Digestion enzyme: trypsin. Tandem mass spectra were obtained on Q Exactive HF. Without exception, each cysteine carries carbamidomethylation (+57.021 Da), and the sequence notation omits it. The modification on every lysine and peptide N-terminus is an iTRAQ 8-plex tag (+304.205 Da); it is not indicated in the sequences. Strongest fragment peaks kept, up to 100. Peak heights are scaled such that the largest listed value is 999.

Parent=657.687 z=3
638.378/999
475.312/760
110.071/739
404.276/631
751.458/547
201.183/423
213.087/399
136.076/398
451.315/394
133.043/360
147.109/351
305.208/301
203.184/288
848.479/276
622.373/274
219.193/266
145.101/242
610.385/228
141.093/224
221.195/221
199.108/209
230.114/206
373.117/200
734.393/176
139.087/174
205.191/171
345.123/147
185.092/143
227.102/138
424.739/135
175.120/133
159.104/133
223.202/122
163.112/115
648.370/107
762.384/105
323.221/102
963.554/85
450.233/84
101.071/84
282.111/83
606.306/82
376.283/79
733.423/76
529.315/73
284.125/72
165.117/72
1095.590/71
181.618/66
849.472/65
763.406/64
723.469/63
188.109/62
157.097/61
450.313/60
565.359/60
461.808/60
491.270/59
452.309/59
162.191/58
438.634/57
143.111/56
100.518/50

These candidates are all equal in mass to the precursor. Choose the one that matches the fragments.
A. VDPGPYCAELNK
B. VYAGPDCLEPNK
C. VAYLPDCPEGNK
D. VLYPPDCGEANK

Chosen: C (VAYLPDCPEGNK). Ion types: b and y; matched: 3 for A, 4 for B, 10 for C and 3 for D.

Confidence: 0.99
Explained peaks: y1 451.32, y2 565.36, y3 622.37, y5 848.48, y5++ 424.74, b1 404.28, b2 475.31, b3 638.38, b4 751.46, b6 963.55, y4-H2O 733.42, y4-NH3 734.39, a1 376.28, a3 610.39, a4 723.47, int PD-CO 185.09, int PD 213.09, int PE 227.10, int PDC 373.12, imm(C(cam)) 133.04, imm(Y) 136.08, cleaved tag 305.21